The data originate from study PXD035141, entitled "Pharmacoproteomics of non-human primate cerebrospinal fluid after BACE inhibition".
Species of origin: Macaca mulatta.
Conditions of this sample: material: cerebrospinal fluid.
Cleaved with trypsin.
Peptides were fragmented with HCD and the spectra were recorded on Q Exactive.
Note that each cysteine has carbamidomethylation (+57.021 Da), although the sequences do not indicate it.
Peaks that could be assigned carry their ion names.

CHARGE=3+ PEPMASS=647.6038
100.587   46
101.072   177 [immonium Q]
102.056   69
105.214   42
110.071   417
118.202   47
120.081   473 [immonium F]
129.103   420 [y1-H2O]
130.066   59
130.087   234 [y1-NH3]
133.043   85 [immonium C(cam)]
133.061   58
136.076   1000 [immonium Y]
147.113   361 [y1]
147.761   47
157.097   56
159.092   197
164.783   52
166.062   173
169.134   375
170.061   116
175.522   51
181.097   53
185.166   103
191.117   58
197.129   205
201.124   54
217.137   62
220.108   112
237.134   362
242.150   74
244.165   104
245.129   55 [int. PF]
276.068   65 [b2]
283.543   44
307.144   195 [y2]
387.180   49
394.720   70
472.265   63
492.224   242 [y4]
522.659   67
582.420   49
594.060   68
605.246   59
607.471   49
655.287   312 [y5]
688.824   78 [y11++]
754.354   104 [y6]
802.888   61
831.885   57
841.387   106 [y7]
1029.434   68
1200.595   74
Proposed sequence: DCGMTPFYQSVYGQCK [0.99]
PTMs: only the fixed ones; Chemical formula: C83H121N21O27S3; Backbone bonds with an ion: 8 of 15; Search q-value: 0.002; Neutral mass: 1939.790 Da